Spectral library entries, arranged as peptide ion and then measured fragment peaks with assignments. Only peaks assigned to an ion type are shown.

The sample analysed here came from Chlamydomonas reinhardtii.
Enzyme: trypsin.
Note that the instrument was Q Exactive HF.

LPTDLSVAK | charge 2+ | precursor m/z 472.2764
129.103(0.05) <y1-H2O>, 130.087(0.02) <y1-NH3>, 147.113(0.04) <y1>, 171.113(0.04) <int(VA)>, 183.149(0.03) <a2>
199.109(0.03) <int(PT)>, 201.124(0.03) <y2-NH3>, 211.145(0.03) <b2>, 218.150(0.07) <y2>, 296.124(0.02) <int(PTD-H2O)>
298.142(0.01) <int(DLS-H2O)>, 314.135(0.12) <int(PTD)>, 316.151(0.01) <int(DLS)>, 317.220(0.05) <y3>, 330.165(0.02) <int(TDL)>
404.251(0.10) <y4>, 415.735(0.39) <y8 2+>, 417.197(0.03) <int(TDLS)>, 427.221(0.09) <b4>, 514.252(0.11) <int(PTDLS)>
517.336(0.18) <y5>, 632.362(0.41) <y6>, 733.410(1.00) <y7>, 830.464(0.40) <y8>
Confidence: 99%

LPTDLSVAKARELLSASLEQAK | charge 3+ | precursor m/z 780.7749
129.102(0.01) <y1-H2O>, 147.113(0.01) <y1>, 171.113(0.01) <int(VA)>, 183.149(0.02) <a2>, 211.144(0.02) <b2>
218.150(0.02) <y2>, 296.124(0.01) <int(PTD-H2O)>, 314.135(0.08) <int(PTD)>, 328.198(0.03) <y3-H2O>, 329.185(0.02) <y3-NH3>
346.209(0.03) <y3>, 399.225(0.02) <a4>, 427.218(0.08) <b4>, 457.243(0.01) <y4-H2O>, 475.252(0.03) <y4>
512.310(0.02) <a5>, 540.308(0.01) <b5>, 675.362(0.04) <y6>, 677.048(0.02) <y19 3+>, 697.899(0.01) <b13 2+>
708.391(0.07) <y13 2+>, 743.083(0.38) <y21 3+>, 746.402(0.04) <y7>, 772.440(0.09) <y14 2+>, 807.962(0.22) <y15 2+>
833.439(0.10) <y8>, 857.498(0.22) <y16 2+>, 876.990(0.03) <b17 2+>, 901.014(0.65) <y17 2+>, 946.524(0.03) <y9>
957.553(0.36) <y18 2+>, 1015.068(0.56) <y19 2+>, 1065.590(1.00) <y20 2+>, 1114.113(0.21) <y21 2+>, 1397.782(0.06) <y13-H2O>
Confidence: 99%